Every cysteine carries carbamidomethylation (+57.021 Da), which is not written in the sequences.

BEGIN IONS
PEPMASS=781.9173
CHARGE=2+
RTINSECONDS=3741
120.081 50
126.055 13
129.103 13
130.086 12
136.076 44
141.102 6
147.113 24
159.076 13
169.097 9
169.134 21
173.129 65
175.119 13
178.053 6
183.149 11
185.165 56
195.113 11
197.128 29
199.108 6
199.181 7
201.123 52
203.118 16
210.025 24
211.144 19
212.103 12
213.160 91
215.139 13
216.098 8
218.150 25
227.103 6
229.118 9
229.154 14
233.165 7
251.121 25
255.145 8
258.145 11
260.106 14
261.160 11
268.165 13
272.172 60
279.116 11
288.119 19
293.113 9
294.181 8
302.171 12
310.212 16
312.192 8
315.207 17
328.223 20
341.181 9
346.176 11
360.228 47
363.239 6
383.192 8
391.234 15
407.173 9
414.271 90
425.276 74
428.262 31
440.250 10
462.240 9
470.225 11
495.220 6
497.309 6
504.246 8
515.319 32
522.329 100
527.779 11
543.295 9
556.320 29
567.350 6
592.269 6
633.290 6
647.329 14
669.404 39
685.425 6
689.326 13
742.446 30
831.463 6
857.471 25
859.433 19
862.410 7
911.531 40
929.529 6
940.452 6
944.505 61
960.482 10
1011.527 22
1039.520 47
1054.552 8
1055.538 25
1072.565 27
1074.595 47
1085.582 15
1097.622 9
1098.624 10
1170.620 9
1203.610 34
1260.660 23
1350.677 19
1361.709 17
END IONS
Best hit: VLFMQSDGGLTPVAK (confidence 0.99)
PTMs: none; Formula: C70H115N17O21S; Error: +1.7 ppm; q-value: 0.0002; Protein's organism: Porites lobata; Order not shown by the fragments: V1-L2, G9-L10, P12-V13
Fragment ions:
147.113 → y1
218.150 → y2
414.271 → y4
515.319 → y5
685.425 → y7
742.446 → y8
857.471 → y9
944.505 → y10
1072.565 → y11
1203.610 → y12
1350.677 → y13
213.160 → b2
360.228 → b3
129.103 → y1-H2O
130.086 → y1-NH3
201.123 → y2-NH3
497.309 → y5-H2O
1054.552 → y11-H2O
1055.538 → y11-NH3
527.779 → y11-H2O++
689.326 → b6-NH3
185.165 → a2
268.165 → internal PVA
294.181 → internal LTP-H2O
312.192 → internal LTP
407.173 → internal FMQ
120.081 → imm. F

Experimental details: Sample source (organism): Porites lobata. Recorded for this sample: material: coral fragment; extract: host S9 post-mitochondrial protein fraction, tryptic digest. Digestion enzyme: trypsin. Acquisition: HCD on Q Exactive.